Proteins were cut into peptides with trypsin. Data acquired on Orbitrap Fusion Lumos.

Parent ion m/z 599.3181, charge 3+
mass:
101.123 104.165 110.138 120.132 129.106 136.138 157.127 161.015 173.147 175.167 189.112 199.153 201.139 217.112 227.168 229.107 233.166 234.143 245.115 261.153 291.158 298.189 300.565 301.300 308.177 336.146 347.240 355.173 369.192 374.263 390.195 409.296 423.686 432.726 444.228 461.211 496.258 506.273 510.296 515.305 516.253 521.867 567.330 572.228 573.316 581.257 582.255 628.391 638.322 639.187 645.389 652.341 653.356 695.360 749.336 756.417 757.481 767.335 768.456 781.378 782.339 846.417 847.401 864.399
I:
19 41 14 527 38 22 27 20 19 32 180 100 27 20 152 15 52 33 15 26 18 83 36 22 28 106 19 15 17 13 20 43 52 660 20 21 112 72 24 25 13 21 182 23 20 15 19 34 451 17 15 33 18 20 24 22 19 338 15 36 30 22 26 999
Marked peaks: nothing assigned
ID: no confident match